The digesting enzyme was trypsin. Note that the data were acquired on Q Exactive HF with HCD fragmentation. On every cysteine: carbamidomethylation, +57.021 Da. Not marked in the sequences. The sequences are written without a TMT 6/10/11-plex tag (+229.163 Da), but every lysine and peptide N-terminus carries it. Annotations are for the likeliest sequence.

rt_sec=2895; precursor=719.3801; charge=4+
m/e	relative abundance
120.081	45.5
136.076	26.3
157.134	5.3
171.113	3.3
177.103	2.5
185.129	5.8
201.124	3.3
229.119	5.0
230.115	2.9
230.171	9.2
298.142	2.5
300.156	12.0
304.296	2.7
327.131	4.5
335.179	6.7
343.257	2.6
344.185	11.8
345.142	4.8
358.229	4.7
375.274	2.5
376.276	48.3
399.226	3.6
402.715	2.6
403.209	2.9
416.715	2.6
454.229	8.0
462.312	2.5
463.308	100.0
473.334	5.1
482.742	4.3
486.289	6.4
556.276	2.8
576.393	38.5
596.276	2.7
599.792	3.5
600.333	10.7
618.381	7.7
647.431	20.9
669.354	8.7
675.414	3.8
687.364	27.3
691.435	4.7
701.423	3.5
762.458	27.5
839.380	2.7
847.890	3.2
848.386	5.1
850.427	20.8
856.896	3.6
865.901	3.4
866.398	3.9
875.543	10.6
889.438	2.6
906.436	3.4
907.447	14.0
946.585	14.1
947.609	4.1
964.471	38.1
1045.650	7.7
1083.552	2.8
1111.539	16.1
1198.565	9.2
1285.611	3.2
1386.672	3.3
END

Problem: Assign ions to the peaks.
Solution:
immonium F: 120.081
immonium Y: 136.076
internal-AL-28: 157.134
internal-VA: 171.113
internal-AL: 185.129
internal-TV: 201.124
internal-LD: 229.119
internal-TQ: 230.115
whole tag: 230.171
internal-ALD: 300.156
internal-TQD-18: 327.131
internal-TQD: 345.142
b1: 358.229
y1: 376.276
internal-VALD: 399.226
y2: 463.308
b2: 486.289
y3: 576.393
b3: 600.333
y4: 647.431
b4-18: 669.354
b4: 687.364
y5: 762.458
b5: 850.427
y6: 875.543
b6-18: 889.438
b6: 907.447
y7: 946.585
b7: 964.471
y8: 1045.650
a8: 1083.552
b8: 1111.539
b9: 1198.565
b10: 1285.611

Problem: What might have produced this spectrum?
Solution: QQNSYGGFSSTQDTVVALDALSK
Match confidence: 99%
Not ruled out: none close

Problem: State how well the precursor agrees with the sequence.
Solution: Theoretical m/z 719.3776; mass error +3.5 ppm.